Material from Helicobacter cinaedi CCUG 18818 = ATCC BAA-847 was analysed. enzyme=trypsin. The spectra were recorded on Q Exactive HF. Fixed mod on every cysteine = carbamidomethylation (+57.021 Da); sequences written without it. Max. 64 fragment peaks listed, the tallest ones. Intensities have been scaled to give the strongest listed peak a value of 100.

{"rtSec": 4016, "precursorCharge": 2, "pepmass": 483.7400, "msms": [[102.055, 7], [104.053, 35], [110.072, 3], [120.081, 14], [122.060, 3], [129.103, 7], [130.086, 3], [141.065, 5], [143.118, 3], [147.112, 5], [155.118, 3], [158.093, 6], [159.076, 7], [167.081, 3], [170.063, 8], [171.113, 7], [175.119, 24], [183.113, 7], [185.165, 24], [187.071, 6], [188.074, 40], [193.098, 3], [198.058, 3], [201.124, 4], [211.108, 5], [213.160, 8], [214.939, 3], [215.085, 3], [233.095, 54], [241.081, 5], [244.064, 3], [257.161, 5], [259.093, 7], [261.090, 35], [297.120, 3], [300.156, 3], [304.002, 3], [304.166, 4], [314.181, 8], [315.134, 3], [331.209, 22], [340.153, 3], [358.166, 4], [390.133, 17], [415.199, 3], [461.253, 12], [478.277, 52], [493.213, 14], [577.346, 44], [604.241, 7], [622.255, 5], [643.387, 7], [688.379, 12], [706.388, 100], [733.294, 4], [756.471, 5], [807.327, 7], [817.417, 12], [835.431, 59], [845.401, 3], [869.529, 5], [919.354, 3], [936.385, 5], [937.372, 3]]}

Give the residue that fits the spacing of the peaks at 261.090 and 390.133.
The step is 129.043; glutamate (E) has residue mass 129.043 and matches it.

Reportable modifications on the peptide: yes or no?
No reportable modification.

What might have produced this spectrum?
1. MEEVFGVR | 0.99

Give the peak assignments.
y1 at 175.119; y3 at 331.209; y4 at 478.277; y5 at 577.346; y6 at 706.388; y7 at 835.431; b2 at 261.090; b3 at 390.133; y1-NH3 at 158.093; y2-NH3 at 257.161; y3-NH3 at 314.181; y4-NH3 at 461.253; y6-H2O at 688.379; y7-H2O at 817.417; a2 at 233.095; internal-EE-H2O at 241.081; internal-EE at 259.093; internal-VFG at 304.166; imm E at 102.055; imm M at 104.053; imm F at 120.081